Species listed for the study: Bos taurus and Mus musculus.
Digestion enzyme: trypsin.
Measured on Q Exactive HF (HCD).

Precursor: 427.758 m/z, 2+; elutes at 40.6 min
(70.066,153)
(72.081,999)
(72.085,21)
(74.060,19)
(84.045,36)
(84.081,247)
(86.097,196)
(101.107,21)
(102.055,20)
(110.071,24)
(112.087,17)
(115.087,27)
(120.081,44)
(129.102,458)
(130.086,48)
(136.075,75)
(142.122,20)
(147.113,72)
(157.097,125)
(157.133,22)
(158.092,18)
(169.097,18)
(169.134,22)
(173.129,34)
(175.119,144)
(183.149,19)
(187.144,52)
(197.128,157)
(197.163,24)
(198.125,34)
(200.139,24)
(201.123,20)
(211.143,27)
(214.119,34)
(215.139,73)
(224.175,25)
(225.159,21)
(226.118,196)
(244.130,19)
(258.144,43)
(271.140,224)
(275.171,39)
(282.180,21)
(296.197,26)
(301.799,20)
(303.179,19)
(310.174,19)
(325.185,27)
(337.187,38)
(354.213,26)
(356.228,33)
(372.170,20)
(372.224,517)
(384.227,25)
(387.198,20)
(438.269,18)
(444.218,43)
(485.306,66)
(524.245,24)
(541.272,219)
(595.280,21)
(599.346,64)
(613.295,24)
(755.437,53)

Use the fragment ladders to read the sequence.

Precursor: m/z 427.758; charge: 2+; neutral mass: 853.501 Da.

We read the y series from the C-terminus, starting from water plus a proton (19.018):
y1 147.113: +128.095 = K
y2 275.171: +128.058 = Q
y3 372.224: +97.053 = P
y4 485.306: +113.082 = L/I
y5 599.346: +114.040 = N
y 755.437: +156.091 = a gap (could be R, or G + V, in either order)
From the last y ion to the intact peptide (MH+): 99.07 = V

Sequence with mass gaps: V<gap 156.091>NLPQK. Read L as L or I.

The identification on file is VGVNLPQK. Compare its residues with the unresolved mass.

156.091 Da is GV, whose residues add up to 156.090.
The peptide's calculated mass is 853.502 Da.

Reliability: near certain, 99%
Peak identities: immonium P 70.066, immonium V 72.081, immonium Q-NH3 84.045, immonium K-NH3 84.081, immonium L/I 86.097, immonium K 101.107, a2 129.102, y1-NH3 130.086, y1 147.113, b2 157.097, internal LP-CO 183.149, internal PQ-CO 198.125, internal LP 211.143, internal VN 214.119, internal PQ 226.118, y2-NH3 258.144, internal GVN 271.140, y2 275.171, internal NLP 325.185, y3-H2O 354.213, y3 372.224, y4 485.306, y5 599.346, y7 755.437